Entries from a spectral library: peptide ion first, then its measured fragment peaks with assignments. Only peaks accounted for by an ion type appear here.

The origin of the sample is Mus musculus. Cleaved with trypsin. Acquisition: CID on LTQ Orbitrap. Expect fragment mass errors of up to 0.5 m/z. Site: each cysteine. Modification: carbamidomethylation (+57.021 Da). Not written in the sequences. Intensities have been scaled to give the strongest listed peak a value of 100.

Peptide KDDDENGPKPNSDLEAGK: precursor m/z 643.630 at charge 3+
474.32(12) <b4+>
517.49(21) <y5+>
578.54(21) <y11++>
664.23(17) <y13++>
707.20(25) <b13++>
728.71(26) <y14++>
786.35(16) <y15++>
828.16(19) <b15++>
843.53(35) <y16++>
901.20(100) <y17++>
930.60(16) <y9+>
Posterior probability: 0.99

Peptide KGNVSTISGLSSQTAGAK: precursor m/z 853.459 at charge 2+
346.40(7) <y4+>
382.35(6) <b4-NH3+>
399.38(9) <b4+>
447.36(6) <y5+>
469.35(7) <b5-NH3+>
486.38(6) <b5+>
587.41(7) <b6+>
662.39(19) <y7+>
663.54(8) <y7+ iso1>
682.57(9) <b7-H2O+>
700.51(36) <b7+>
701.52(14) <b7+ iso1>
749.50(32) <y8+>
750.45(11) <y8+ iso1>
787.53(12) <b8+>
789.65(7) <y17++>
827.55(9) <b9-NH3+>
844.79(65) <precursor-H2O++>
919.62(45) <y10+>
920.61(13) <y10+ iso1>
939.73(7) <b10-H2O+>
957.58(26) <b10+>
988.60(8) <y11-H2O+>
1006.58(100) <y11+>
1007.59(49) <y11+ iso1>
1119.63(31) <y12+>
1120.62(15) <y12+ iso1>
1220.71(35) <y13+>
1221.70(11) <y13+ iso1>
1259.63(7) <b13+>
1260.70(6) <b13+ iso1>
1307.74(41) <y14+>
1308.68(29) <y14+ iso1>
1431.78(13) <b15+>
1577.86(8) <y17+>
Posterior probability: 0.99

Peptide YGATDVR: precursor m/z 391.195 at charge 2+
175.11(8) <y1+>
193.16(4) <a2+>
221.14(30) <b2+>
274.29(90) <y2+>
292.21(18) <b3+>
382.21(100) <precursor-H2O++>
490.35(52) <y4+>
491.32(14) <y4+ iso1>
508.25(67) <b5+>
509.27(14) <b5+ iso1>
561.36(49) <y5+>
562.34(11) <y5+ iso1>
618.42(36) <y6+>
619.38(11) <y6+ iso1>
Posterior probability: 0.95

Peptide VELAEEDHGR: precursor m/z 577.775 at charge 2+
229.12(18) <b2+>
342.29(10) <b3+>
369.32(19) <y3+>
407.43(9) <y7++>
463.92(100) <y8++>
484.26(11) <y4+>
528.34(18) <y9++>
542.42(9) <b5+>
568.94(47) <precursor-H2O++>
613.35(22) <y5+>
614.35(5) <y5+ iso1>
671.37(17) <b6+>
742.40(33) <y6+>
743.36(12) <y6+ iso1>
813.44(39) <y7+>
814.45(10) <y7+ iso1>
923.56(10) <b8+>
926.57(27) <y8+>
927.55(9) <y8+ iso1>
Posterior probability: 0.99

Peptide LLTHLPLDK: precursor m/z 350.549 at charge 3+
199.15(14) <a2+>
227.20(11) <b2+>
289.77(5) <b5++>
293.34(4) <y5++>
329.53(28) <b6-H2O++>
412.38(100) <y7++>
452.31(5) <b8++>
465.30(5) <b4+>
468.84(27) <y8++>
472.38(14) <y4+>
Posterior probability: 0.99